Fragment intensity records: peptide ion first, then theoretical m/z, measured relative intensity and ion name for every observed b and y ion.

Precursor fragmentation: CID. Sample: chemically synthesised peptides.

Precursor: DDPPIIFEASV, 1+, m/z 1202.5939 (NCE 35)
(538.251, 2) (b5)
(552.266, 2) (y5)
(651.335, 20) (b6)
(665.350, 6) (y6)
(778.435, 1) (y7)
(798.403, 23) (b7)
(875.487, 1) (y8)
(927.446, 41) (b8)
(972.540, 78) (y9)
(998.483, 100) (b9)
(1085.515, 83) (b10)
(1087.567, 3) (y10)

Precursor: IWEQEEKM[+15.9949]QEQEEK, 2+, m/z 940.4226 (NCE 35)
(276.155, 20) (y2)
(300.171, 20) (b2)
(405.198, 50) (y3)
(429.213, 30) (b3)
(533.257, 50) (y4)
(557.272, 30) (b4)
(597.769, 10) (y9++)
(609.777, 10) (b9++)
(662.299, 40) (y5)
(686.314, 50) (b5)
(726.320, 50) (y11++)
(790.358, 100) (y6)
(802.849, 20) (b12++)
(815.357, 40) (b6)
(867.370, 20) (b13++)
(883.881, 30) (y13++)
(1065.488, 80) (y8)
(1090.487, 20) (b8)
(1194.531, 40) (y9)
(1218.546, 20) (b9)
(1323.573, 60) (y10)
(1347.589, 80) (b10)
(1451.632, 30) (y11)
(1475.647, 20) (b11)
(1604.690, 20) (b12)
(1733.732, 10) (b13)

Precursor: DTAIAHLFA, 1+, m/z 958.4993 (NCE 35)
(472.240, 3) (b5)
(487.266, 8) (y4)
(558.303, 6) (y5)
(609.299, 36) (b6)
(671.388, 3) (y6)
(722.383, 100) (b7)
(742.425, 2) (y7)
(843.472, 8) (y8)
(869.452, 71) (b8)